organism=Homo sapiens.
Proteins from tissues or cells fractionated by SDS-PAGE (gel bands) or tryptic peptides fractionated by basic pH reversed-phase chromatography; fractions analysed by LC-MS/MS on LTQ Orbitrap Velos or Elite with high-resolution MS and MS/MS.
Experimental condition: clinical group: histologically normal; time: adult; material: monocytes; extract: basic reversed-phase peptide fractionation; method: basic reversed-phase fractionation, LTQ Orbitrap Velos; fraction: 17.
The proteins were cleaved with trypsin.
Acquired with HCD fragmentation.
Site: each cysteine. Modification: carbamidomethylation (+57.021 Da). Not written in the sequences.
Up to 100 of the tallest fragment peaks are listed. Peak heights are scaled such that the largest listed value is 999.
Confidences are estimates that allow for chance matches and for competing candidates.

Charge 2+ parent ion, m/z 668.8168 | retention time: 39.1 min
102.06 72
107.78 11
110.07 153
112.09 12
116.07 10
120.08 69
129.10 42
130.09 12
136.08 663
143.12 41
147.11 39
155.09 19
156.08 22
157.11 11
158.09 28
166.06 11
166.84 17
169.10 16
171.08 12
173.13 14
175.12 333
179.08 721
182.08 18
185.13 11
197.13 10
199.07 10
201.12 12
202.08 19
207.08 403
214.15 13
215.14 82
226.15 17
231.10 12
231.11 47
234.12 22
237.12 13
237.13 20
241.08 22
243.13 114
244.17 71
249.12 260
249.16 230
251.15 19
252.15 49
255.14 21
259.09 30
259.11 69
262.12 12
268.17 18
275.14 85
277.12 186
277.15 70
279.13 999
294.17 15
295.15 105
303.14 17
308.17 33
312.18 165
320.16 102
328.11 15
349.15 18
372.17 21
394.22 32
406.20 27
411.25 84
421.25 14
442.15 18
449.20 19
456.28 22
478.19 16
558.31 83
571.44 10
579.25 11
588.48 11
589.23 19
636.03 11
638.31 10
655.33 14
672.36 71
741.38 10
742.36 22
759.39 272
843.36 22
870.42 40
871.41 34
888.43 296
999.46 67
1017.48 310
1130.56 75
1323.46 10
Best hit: (carb)-YLEESNFVHR
Chance of being right: 99%
Calculated mass: 1335.6208 Da
Precursor error: -1.3 ppm
Protein match: Tyrosine-protein kinase SYK (SYK, P43405)
Residues: 484-493
Taxon: Homo sapiens
Measured neutral mass: 1335.619 Da
Order not shown by the fragments: none
Marked peaks: 175.12 y1 | 312.18 y2 | 411.25 y3 | 558.31 y4 | 672.36 y5 | 759.39 y6 | 888.43 y7 | 1017.48 y8 | 1130.56 y9 | 207.08 b1 | 320.16 b2 | 449.20 b3 | 157.11 y1-H2O | 158.09 y1-NH3 | 294.17 y2-H2O | 295.15 y2-NH3 | 394.22 y3-NH3 | 655.33 y5-NH3 | 741.38 y6-H2O | 742.36 y6-NH3 | 870.42 y7-H2O | 871.41 y7-NH3 | 999.46 y8-H2O | 179.08 a1 | 202.08 SN internal | 215.14 LE-CO internal | 231.10 EE-CO internal | 234.12 NF-CO internal | 237.13 VH internal | 241.08 EE-H2O internal | 243.13 LE internal | 259.09 EE internal | 262.12 NF internal | 349.15 SNF internal | 372.17 LEE internal | 478.19 ESNF internal | 102.06 Imm-E | 110.07 Imm-H | 112.09 Imm-R-NH3 | 120.08 Imm-F | 136.08 Imm-Y